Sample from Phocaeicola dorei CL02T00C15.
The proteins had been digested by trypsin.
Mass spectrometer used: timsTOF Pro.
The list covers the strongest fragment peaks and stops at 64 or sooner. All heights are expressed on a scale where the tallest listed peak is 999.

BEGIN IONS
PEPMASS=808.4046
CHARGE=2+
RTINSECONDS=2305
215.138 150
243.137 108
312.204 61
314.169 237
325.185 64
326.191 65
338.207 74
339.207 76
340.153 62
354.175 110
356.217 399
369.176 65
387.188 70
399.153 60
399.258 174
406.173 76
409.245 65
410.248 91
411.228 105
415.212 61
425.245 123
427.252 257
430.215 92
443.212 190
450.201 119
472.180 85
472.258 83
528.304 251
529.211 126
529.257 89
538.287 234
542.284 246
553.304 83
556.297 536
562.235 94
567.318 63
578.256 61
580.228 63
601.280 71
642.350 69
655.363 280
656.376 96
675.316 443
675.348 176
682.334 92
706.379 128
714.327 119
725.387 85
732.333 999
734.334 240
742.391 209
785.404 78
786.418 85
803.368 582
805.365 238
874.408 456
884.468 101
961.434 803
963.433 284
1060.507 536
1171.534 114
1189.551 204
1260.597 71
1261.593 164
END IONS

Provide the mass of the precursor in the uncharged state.
The expression (m/z − 1.00728) × 2 evaluates to 1614.795 Da.

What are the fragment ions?
* 732.33 = y7
* 961.43 = y10
* 803.37 = y8
* 556.30 = b5
* 1060.51 = y11
* 874.41 = y9
* 675.32 = y6
* 356.22 = b3
* 655.36 = b6
* 427.25 = b4
* 528.30 = a5
* 314.17 = internal-IAE
* 538.29 = b5-H2O
* 742.39 = b7
* 1189.55 = y12
* 399.26 = a4
* 215.14 = a2
* 529.21 = internal-PQDMG
* 450.20 = y4
* 714.33 = y7-H2O
* 1171.53 = y12-H2O
* 354.18 = internal-AGPQ
* 243.14 = b2
* 884.47 = b9
* 338.21 = b3-H2O
* 1260.60 = y13
* 387.19 = internal-AEVS
* 409.25 = b4-H2O
* 578.26 = y5

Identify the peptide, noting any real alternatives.
EIIAEVSAAGPQDMGK, very high

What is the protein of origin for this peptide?
GatB/YqeY domain-containing protein (RVH45_10390, A0AAE4LUK1), residues 107 to 122 (other genes whose proteins hold it: 2).

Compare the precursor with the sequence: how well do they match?
Calculation gives m/z 808.4034, hence an error of +1.4 ppm.

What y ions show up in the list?
y4, y5, y6, y7, y8, y9, y10, y11, y12 and y13.